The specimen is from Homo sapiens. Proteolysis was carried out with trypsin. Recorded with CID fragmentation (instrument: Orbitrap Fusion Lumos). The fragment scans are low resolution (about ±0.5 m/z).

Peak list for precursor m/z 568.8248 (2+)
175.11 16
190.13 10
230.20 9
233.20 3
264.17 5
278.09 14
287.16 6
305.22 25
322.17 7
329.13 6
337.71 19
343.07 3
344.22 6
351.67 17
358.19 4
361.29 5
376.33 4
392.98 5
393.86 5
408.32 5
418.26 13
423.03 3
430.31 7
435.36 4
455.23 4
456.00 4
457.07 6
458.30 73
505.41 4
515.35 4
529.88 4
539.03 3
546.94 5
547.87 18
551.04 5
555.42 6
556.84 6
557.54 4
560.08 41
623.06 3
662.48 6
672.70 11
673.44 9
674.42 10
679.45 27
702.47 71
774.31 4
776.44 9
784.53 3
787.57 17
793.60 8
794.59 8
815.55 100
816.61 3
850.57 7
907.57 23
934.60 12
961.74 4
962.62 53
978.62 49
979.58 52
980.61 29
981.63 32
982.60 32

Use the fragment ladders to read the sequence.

The precursor, m/z 568.8248 with charge state 2+, has neutral mass 1135.635 Da.

For the y series, read from the C-terminus and start from water plus a proton (19.018):
y1 175.11: +156.09 = R
y2 322.17: +147.06 = F
y3 435.36: +113.19 = L/I
y5 679.45: +244.09 = a gap consistent with D + E, or F + P, or L/I + M, or M(+15.99) + P
y6 793.60: +114.15 = N
y7 850.57: +56.97 = G
From the last y ion up to MH+: 286.07 = G with the terminal +229.16

b ions in order from the N-terminus, measured from a proton (1.007):
b1 287.16: +286.15 = G with the terminal +229.16
b2 344.22: +57.06 = G
b3 458.30: +114.08 = N
b4 555.42: +97.12 = P
b5 702.47: +147.05 = F
b6 815.55: +113.08 = L/I
b7 962.62: +147.07 = F
Subtracting water and the last b ion from MH+: 156.01 = R

The match is (tmt)-GGNPFLFR (calculated mass 1135.634 Da). The mass differences alone cannot distinguish L from I.

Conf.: firm, 99%
Peak annotations:
- y1, 175.11
- y2, 322.17
- y3, 435.36
- y5, 679.45
- y6, 793.60
- y7, 850.57
- b1, 287.16
- b2, 344.22
- b3, 458.30
- b4, 555.42
- b5, 702.47
- b6, 815.55
- b7, 962.62
- y2-NH3, 305.22
- y3-NH3, 418.26
- y5-NH3, 662.48
- y6-NH3, 776.44
- a3, 430.31
- a5, 674.42
- a6, 787.57
- a7, 934.60
- prec-H2O++, 560.08
- b6 M+1, 816.61